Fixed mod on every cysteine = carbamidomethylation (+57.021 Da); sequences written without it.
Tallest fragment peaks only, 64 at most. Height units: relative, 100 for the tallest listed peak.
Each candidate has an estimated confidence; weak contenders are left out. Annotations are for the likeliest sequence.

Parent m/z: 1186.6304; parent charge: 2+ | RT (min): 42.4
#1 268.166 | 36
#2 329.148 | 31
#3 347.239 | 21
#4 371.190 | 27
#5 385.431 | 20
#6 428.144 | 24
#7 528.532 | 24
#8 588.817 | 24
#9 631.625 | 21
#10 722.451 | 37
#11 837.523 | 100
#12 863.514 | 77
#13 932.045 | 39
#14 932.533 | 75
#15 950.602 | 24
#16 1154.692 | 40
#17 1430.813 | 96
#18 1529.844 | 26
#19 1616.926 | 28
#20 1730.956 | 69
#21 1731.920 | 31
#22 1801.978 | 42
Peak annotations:
y(8): 837.523
y(9): 950.602
y(11): 1154.692
y(13): 1430.813
y(14): 1529.844
y(15): 1616.926
y(17): 1730.956
y(18): 1801.978
b(3): 371.190
internal QEA: 329.148
Sequence: EIQEAAGGSVFEGFLPLAAQLKP
Confidence in the match: strong
Modifications: none; Formula: C109H170N26O33; Precursor mass error: +1.6 ppm; Intensity explained: 53%; Bond coverage: 9 of 22; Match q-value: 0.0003; Protein: ATP-dependent helicase, DEAD/DEAH-box family (dedA, Q1D015); Location: 413-435; Species: Myxococcus xanthus; Measured neutral mass: 2371.246 Da; Specificity: one end was not made by the enzyme; Residues the ladder does not order: E1-Q3, E4-A5, F11-E12, G13-F14, P16-P23

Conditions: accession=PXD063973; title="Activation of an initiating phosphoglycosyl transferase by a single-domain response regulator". Derived from Myxococcus xanthus DK 1622. Recorded for this sample: strain: DK1622 background; material: cells. Proteins were digested with trypsin. Fragmentation by HCD; spectra measured on Orbitrap Exploris 480.